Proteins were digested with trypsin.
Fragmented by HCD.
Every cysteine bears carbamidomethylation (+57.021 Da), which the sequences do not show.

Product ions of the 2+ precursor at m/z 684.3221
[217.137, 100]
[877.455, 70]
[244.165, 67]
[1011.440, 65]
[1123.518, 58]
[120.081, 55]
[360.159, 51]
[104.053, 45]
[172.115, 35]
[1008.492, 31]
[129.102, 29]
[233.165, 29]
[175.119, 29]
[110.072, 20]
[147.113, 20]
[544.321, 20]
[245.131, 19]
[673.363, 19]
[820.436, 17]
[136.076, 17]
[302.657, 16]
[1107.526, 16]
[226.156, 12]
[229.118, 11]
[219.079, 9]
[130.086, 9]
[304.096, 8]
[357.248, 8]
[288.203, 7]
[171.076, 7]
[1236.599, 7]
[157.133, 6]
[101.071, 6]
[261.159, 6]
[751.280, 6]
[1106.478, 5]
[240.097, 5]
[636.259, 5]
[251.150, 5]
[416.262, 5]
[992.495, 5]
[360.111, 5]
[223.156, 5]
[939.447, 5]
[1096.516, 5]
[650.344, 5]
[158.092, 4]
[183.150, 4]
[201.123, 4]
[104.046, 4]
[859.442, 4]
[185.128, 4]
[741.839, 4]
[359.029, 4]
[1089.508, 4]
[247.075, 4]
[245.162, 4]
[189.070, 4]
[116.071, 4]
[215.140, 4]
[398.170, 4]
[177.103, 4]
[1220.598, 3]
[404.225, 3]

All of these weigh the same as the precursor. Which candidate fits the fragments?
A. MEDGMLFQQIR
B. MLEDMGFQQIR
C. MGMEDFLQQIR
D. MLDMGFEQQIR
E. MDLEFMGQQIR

D (MLDMGFEQQIR). Series b and y, matched ions: 5 for A, 7 for B, 6 for C, 12 for D and 9 for E.

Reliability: highly likely, 90%
Interpreted peaks:
ion	m/z
y1	175.119
y2	288.203
y3	416.262
y4	544.321
y5	673.363
y6	820.436
y7	877.455
y8	1008.492
y9	1123.518
y10	1236.599
b2	245.131
b3	360.159
y1-NH3	158.092
y7-H2O	859.442
a2	217.137
internal-MG	189.070
internal-LD-CO	201.123
internal-DM-CO	219.079
internal-LD	229.118
internal-DM	247.075
internal-DMG	304.096
immonium Q	101.071
immonium M	104.053
immonium F	120.081